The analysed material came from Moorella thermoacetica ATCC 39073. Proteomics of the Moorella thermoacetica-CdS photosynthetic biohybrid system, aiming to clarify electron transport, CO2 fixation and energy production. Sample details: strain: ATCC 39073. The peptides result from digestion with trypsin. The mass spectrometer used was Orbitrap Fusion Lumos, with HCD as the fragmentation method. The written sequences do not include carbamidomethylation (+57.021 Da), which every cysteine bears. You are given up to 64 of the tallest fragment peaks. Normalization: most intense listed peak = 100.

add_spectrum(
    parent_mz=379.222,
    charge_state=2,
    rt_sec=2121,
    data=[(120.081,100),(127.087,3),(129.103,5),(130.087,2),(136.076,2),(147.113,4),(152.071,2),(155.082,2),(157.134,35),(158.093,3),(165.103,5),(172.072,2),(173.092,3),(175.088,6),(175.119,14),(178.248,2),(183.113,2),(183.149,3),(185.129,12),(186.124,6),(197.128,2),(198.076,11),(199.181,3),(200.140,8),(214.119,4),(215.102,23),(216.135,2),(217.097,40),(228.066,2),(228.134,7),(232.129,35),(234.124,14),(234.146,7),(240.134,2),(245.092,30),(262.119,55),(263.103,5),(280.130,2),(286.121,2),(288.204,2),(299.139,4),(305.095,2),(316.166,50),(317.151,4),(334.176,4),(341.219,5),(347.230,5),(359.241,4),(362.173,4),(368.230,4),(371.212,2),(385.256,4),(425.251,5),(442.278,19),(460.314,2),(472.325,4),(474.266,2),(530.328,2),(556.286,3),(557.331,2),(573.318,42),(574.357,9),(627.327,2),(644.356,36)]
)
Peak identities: 175.119 (y1), 288.204 (y2), 385.256 (y3), 442.278 (y4), 573.318 (y5), 644.356 (y6), 185.129 (b2), 316.166 (b3), 158.093 (y1-NH3), 368.230 (y3-NH3), 425.251 (y4-NH3), 627.327 (y6-NH3), 157.134 (a2), 286.121 (internal-MGP)
Proposed sequence: IAMGPLR - 99%
Monoisotopic mass: 756.4316 Da
Intensity explained: 33%
Measured neutral mass: 756.429 Da